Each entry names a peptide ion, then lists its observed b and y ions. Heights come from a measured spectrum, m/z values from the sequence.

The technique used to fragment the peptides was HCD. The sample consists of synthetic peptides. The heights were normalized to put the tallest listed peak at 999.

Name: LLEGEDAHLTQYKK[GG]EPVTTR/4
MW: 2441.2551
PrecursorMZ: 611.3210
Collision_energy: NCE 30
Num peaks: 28
175.119 20 y1
227.175 210 b2
287.171 10 y5 2+
356.218 10 b3
377.214 30 y3
472.762 30 y7 2+
536.809 40 y8 2+
572.313 40 y13 3+
573.336 190 y5
595.992 40 y14 3+
618.341 40 y9 2+
634.334 50 y15 3+
677.348 40 y16 3+
682.370 20 y10 2+
696.355 380 y17 3+
702.378 100 y6
728.346 20 b7
732.894 130 y11 2+
739.370 999 y18 3+
777.064 300 y19 3+
789.436 110 y12 2+
857.965 110 y13 2+
893.484 50 y14 2+
944.516 80 y7
950.997 50 y15 2+
1044.029 60 y17 2+
1072.611 10 y8
1108.551 10 y18 2+

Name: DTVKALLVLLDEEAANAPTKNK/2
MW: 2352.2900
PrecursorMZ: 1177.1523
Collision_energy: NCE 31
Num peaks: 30
217.082 156 b2
261.156 125 y2
316.150 125 b3
389.251 94 y3
444.245 156 b4
490.298 62 y4
515.282 749 b5
587.351 999 y5
628.366 593 b6
658.388 250 y6
741.451 500 b7
772.431 219 y7
840.519 437 b8
843.468 219 y8
914.505 219 y9
953.603 312 b9
1019.581 62 y19 2+
1043.548 94 y10
1066.687 125 b10
1119.639 62 y21 2+
1172.591 343 y11
1181.714 94 b11
1287.618 531 y12
1400.702 593 y13
1513.786 749 y14
1612.854 500 y15
1725.938 312 y16
1766.953 94 b17
1839.022 156 y17
1910.059 125 y18

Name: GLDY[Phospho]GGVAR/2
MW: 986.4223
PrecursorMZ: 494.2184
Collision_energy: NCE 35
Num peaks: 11
171.113 310 b2
175.119 280 y1
246.156 210 y2
286.140 120 b3
345.224 80 y3
402.246 160 y4
409.166 40 y7 2+
459.267 649 y5
465.708 30 y8 2+
702.297 529 y6
817.324 999 y7

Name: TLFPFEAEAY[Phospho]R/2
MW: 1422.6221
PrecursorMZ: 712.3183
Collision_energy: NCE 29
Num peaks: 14
175.119 10 y1
215.139 490 b2
362.207 80 b3
418.149 20 y2
483.192 20 y7 2+
489.186 60 y3
531.718 819 y8 2+
605.252 619 y9 2+
618.228 60 y4
689.265 210 y5
818.308 160 y6
965.376 200 y7
1062.429 999 y8
1209.498 180 y9